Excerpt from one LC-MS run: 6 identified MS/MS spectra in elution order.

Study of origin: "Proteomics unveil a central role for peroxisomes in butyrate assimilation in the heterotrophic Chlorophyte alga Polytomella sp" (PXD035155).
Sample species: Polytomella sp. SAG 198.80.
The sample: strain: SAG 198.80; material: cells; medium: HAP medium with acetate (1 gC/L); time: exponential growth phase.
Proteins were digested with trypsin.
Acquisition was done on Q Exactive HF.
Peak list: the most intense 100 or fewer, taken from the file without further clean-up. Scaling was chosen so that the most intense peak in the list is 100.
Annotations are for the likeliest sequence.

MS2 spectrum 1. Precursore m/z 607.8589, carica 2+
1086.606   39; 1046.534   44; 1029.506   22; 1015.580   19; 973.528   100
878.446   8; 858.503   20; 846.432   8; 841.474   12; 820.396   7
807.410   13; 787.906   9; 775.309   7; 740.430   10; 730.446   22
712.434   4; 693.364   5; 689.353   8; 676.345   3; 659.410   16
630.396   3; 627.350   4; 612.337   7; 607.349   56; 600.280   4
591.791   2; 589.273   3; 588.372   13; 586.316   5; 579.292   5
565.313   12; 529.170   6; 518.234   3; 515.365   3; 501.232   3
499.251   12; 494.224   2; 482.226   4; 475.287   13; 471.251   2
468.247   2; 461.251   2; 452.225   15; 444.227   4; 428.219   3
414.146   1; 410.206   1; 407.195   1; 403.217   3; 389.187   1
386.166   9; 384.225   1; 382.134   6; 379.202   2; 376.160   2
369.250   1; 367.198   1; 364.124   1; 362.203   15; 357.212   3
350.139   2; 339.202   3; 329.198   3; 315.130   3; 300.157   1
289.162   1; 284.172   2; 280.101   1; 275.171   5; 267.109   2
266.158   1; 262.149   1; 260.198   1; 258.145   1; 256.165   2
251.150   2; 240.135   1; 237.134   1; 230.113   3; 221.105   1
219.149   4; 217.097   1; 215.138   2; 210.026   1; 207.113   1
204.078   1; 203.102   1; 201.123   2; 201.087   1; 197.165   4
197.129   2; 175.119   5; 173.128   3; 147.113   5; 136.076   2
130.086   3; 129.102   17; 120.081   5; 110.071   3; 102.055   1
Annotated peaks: y1 +K at 147.11; y3 +GA at 275.17; y4 +S at 362.20; y5 +L at 475.29; y6 +L at 588.37; y7 +A at 659.41; y8 +A at 730.45; y9 +Q at 858.50; y10 +D at 973.53; y11 +I at 1086.61; b3 +KID at 357.21; b6 +QAA at 627.35; b7 +L at 740.43; y1-H2O at 129.10; y1-NH3 at 130.09; y2-NH3 at 201.12; y3-NH3 at 258.15; y8-H2O at 712.43; y9-NH3 at 841.47; b3-H2O at 339.20; b4-NH3 at 468.25; internal-AAL at 256.17; internal-DQA at 315.13; internal-AALL at 369.25; internal-QAAL at 384.23; internal-DQAA at 386.17
Likeliest peptide: KIDQAALLSGAK (confidence 0.99)
Chemical formula: C53H95N15O17

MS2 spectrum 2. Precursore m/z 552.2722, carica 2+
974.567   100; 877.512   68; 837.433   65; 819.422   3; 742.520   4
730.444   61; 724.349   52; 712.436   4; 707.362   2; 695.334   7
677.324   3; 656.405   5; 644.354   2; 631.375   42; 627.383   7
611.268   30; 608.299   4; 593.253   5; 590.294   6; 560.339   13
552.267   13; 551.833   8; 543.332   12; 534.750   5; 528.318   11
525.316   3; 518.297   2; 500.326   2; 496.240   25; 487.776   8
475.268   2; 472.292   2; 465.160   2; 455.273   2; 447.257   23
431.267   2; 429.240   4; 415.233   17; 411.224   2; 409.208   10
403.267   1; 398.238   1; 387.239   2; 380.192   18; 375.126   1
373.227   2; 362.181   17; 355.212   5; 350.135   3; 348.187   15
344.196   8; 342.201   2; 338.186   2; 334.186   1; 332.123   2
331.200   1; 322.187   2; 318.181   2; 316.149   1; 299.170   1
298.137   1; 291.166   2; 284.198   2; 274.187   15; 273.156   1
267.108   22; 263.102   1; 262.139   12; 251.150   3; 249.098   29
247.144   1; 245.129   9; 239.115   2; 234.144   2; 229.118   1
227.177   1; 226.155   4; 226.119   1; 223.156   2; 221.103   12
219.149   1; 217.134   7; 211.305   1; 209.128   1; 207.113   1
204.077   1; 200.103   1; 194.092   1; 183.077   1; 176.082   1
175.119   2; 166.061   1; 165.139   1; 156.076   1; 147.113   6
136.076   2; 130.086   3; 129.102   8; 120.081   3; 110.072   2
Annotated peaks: y1 +K at 147.11; y2 +D at 262.14; y3 +F at 409.21; y4 +S at 496.24; y5 +D at 611.27; y6 +I at 724.35; y7 +L at 837.43; b2 +EH at 267.11; b3 +L at 380.19; b4^2 +I at 247.14; b5 +D at 608.30; b6 +S at 695.33; y1-H2O at 129.10; y1-NH3 at 130.09; y5-H2O at 593.25; y7-H2O at 819.42; b2-H2O at 249.10; b3-H2O at 362.18; b4-H2O at 475.27; b5-H2O at 590.29; b6-H2O at 677.32; a2 at 239.12; precursor^2 at 552.27; internal-IDS-H2O at 298.14; internal-IDS at 316.15; internal-DSF-H2O at 332.12; internal-LID at 342.20; internal-DSF at 350.14; internal-DSFD at 465.16; immonium H at 110.07; immonium F at 120.08
Likeliest peptide: EHLIDSFDK (confidence 0.99)
Chemical formula: C49H74N12O17
Further peaks fit a co-eluting peptide: KPFVAIVGGSK [z=2] - b2 at 226.16; y2 at 234.14; y3 at 291.17; y4 at 348.19; y5 at 447.26; b4 at 472.29; b5 at 543.33; y6 at 560.34; y7 at 631.38; y8 at 730.44; y9 at 877.51; y10 at 974.57

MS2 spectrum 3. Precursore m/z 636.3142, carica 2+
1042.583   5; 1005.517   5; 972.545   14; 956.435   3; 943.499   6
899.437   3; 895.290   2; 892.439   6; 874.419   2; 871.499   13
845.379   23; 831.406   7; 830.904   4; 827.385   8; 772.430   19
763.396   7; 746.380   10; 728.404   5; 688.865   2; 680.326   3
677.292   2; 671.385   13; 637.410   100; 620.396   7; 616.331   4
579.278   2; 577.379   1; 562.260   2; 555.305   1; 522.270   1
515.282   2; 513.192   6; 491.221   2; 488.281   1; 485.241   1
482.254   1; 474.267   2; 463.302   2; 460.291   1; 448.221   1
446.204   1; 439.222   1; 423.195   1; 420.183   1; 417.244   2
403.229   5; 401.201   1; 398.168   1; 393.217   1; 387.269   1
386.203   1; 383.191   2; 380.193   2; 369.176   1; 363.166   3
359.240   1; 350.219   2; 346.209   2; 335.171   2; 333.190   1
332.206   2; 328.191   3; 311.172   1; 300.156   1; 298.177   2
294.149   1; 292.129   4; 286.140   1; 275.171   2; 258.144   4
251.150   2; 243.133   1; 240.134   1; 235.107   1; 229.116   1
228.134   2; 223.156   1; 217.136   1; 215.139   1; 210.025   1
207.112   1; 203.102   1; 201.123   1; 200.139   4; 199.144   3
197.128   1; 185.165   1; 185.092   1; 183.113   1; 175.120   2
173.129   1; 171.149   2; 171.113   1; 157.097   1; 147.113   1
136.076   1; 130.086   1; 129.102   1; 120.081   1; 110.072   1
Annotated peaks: y1 +K at 147.11; y2 +W at 333.19; y3 +D at 448.22; y4 +N at 562.26; y5 +D at 677.29; y7 +PA at 845.38; y7^2 at 423.20; b2 +VV at 199.14; b3 +E at 328.19; y1-H2O at 129.10; y1-NH3 at 130.09; a2 at 171.15
Likeliest peptide: VVEVPADNDWK (confidence 0.90)
Chemical formula: C57H86N14O19

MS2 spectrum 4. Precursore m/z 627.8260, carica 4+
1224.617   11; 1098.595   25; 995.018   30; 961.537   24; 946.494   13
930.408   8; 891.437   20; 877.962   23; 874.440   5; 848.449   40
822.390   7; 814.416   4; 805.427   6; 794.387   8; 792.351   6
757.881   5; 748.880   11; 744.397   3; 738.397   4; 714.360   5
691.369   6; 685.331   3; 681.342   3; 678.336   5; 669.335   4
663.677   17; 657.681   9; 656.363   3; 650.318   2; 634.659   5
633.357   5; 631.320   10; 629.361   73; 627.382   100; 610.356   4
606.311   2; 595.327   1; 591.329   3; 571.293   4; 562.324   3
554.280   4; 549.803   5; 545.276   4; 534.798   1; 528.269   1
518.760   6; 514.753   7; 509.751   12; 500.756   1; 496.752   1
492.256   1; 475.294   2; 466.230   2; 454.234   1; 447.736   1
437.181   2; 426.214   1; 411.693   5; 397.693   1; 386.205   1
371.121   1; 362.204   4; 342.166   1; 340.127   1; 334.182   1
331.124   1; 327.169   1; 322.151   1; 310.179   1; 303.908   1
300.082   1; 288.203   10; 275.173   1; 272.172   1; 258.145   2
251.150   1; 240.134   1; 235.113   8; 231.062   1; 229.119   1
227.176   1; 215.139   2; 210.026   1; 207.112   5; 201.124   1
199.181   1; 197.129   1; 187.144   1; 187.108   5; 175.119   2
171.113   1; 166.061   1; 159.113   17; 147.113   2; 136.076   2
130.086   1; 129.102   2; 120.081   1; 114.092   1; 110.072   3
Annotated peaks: y1 +K at 147.11; y2 +Q at 275.17; y3 +S at 362.20; y4 +L at 475.29; y5 +S at 562.32; y6 +A at 633.36; y8 +SQ at 848.45; y9 +I at 961.54; y10 +H at 1098.60; y10^2 at 549.80; y12^2 +NV at 656.36; y16^2 at 877.96; y17^2 +H at 946.49; y17^3 at 631.32; y18^2 +P at 995.02; y18^3 at 663.68; b2 +SV at 187.11; b3 +A at 258.15; b15^3 at 554.28; b16^2 +S at 874.44; y1-H2O at 129.10; y1-NH3 at 130.09; y7-NH3 at 744.40; b3-H2O at 240.13; a2 at 159.11; internal-VA at 171.11; internal-VP at 197.13; internal-IS at 201.12; internal-HI at 251.15; internal-PHS at 322.15; internal-SDQ at 331.12; internal-HSD at 340.13; internal-PHSD at 437.18; immonium H at 110.07; immonium Y at 136.08
Likeliest peptide: SVAYVPHSDQLNVHISQASLSQK (confidence 0.99)
Chemical formula: C109H174N32O36

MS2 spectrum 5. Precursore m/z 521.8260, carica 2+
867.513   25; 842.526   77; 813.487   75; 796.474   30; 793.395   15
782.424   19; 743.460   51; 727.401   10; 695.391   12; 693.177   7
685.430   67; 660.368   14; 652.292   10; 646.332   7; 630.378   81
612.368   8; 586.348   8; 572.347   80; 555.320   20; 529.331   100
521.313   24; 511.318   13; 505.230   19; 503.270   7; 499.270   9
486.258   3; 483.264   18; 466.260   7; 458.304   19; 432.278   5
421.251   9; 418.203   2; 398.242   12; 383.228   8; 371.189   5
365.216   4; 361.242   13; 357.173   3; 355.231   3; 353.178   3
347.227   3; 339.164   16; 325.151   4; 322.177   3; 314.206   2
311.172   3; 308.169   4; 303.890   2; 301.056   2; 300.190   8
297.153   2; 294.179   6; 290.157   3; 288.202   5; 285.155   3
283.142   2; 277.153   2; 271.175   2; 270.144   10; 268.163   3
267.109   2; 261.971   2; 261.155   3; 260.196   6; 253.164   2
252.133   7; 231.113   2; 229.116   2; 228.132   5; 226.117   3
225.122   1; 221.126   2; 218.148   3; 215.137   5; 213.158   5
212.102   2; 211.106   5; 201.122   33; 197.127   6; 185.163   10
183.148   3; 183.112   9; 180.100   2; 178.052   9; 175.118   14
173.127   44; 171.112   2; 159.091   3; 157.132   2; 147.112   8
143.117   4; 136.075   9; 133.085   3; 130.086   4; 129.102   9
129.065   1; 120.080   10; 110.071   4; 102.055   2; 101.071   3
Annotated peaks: y1 +K at 147.11; y2 +L at 260.20; y3 +T at 361.24; y4 +A at 432.28; y5 +P at 529.33; y6 +T at 630.38; y7 +I at 743.46; y8 +V at 842.53; b2 +SI at 201.12; b3 +V at 300.19; y1-H2O at 129.10; y1-NH3 at 130.09; y5-H2O at 511.32; y6-H2O at 612.37; b2-H2O at 183.11; a2 at 173.13; internal-TPA-H2O at 252.13; internal-TPA at 270.14; internal-VIT at 314.21; internal-TPAT at 371.19; internal-ITPA at 383.23
Likeliest peptide: SIVITPATLK (confidence 0.99)
Chemical formula: C48H87N11O14
Further peaks fit a co-eluting peptide: EVQINGLIR [z=2] - y1 at 175.12; b2 at 229.12; y2 at 288.20; b3 at 357.17; y4 at 458.30; y5 at 572.35; y6 at 685.43; y7 at 813.49

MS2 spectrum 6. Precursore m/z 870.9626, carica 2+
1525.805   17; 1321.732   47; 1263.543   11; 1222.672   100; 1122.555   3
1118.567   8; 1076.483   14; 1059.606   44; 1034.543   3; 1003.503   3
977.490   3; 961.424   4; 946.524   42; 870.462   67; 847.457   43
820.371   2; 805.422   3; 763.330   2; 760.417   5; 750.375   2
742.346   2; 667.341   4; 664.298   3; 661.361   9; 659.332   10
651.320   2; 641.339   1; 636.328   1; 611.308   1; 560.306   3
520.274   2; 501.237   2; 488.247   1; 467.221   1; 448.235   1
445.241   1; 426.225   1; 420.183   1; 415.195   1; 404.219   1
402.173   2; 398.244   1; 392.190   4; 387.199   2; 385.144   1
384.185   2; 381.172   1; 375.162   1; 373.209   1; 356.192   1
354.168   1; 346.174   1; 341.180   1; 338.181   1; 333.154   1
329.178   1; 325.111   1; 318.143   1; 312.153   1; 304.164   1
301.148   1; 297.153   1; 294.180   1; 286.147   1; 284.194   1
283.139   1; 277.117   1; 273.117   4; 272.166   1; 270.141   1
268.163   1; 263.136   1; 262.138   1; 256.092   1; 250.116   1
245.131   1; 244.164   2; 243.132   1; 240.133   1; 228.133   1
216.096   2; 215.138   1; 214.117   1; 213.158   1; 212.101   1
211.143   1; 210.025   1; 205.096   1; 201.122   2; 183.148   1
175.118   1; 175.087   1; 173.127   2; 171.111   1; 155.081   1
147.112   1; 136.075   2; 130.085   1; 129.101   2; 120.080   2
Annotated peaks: y1 +R at 175.12; y4 +TGA at 404.22; y6 +GV at 560.31; y7 +T at 661.36; y8 +V at 760.42; y9 +S at 847.46; y10 +V at 946.52; y11 +L at 1059.61; y12 +Y at 1222.67; y13 +V at 1321.73; y15 +GF at 1525.81; b2 +SQ at 216.10; b3 +G at 273.12; b4 +F at 420.18; y3-NH3 at 286.15; y4-NH3 at 387.20; b3-NH3 at 256.09; b4-H2O at 402.17; b5-H2O at 501.24; b6-H2O at 664.30; a4 at 392.19; internal-VT-CO at 173.13; internal-VT at 201.12; internal-GF at 205.10; internal-LV at 213.16; internal-VY at 263.14; internal-GFV at 304.16; internal-VTGA at 329.18; internal-QGF at 333.15; immonium F at 120.08; immonium Y at 136.08
Likeliest peptide: SQGFVYLVSVTGVTGAR (confidence 0.99)
Chemical formula: C78H125N21O24